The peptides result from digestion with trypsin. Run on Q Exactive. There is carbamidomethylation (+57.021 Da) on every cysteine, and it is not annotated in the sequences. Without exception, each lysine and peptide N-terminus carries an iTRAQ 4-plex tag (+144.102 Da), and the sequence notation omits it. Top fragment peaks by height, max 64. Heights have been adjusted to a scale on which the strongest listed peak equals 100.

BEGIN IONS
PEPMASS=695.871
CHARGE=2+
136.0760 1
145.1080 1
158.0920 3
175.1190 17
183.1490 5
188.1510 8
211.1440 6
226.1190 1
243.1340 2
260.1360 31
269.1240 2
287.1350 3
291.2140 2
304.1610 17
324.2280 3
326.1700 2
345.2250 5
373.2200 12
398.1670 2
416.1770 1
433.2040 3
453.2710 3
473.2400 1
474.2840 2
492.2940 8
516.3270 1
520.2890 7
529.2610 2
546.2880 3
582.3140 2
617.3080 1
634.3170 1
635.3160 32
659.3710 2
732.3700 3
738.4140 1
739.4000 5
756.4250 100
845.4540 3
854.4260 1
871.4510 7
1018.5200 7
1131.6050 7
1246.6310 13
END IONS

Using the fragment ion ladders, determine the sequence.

Neutral precursor mass: 1389.727 Da, from m/z 695.871 at charge 2+.

y series, read from the C-terminus, starting from water plus a proton (19.018):
y1 175.1190: +156.1012 = R
y2 304.1610: +129.0420 = E
y3 433.2040: +129.0430 = E
y4 546.2880: +113.0840 = L/I
y5 659.3710: +113.0830 = L/I
y6 756.4250: +97.0540 = P
y7 871.4510: +115.0260 = D
y8 1018.5200: +147.0690 = F
y9 1131.6050: +113.0850 = L/I
The last y ion falls 259.13 short of MH+, which corresponds to D with the terminal +144.10

The b series goes from the N-terminus, and its starting value is a proton (1.007):
b1 260.1360: +259.1287 = D with the terminal +144.10
b2 373.2200: +113.0840 = L/I
b3 520.2890: +147.0690 = F
b4 635.3160: +115.0270 = D
b5 732.3700: +97.0540 = P
b6 845.4540: +113.0840 = L/I

matched_peptide = DLFDPIIEER; calculated_mass = 1389.726 Da. These steps cannot tell L from I.

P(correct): 0.99
Ions assigned: 175.12 = y1; 304.16 = y2; 433.20 = y3; 546.29 = y4; 659.37 = y5; 756.43 = y6; 871.45 = y7; 1018.52 = y8; 1131.61 = y9; 260.14 = b1; 373.22 = b2; 520.29 = b3; 635.32 = b4; 732.37 = b5; 845.45 = b6; 158.09 = y1-NH3; 287.14 = y2-NH3; 416.18 = y3-NH3; 529.26 = y4-NH3; 738.41 = y6-H2O; 739.40 = y6-NH3; 854.43 = y7-NH3; 617.31 = b4-H2O; 345.23 = a2; 492.29 = a3; 183.15 = int(PI-CO); 211.14 = int(PI); 243.13 = int(IE); 324.23 = int(PII); 326.17 = int(DPI); 453.27 = int(PIIE); 473.24 = int(LFDP); 582.31 = int(PIIEE); 145.11 = intact tag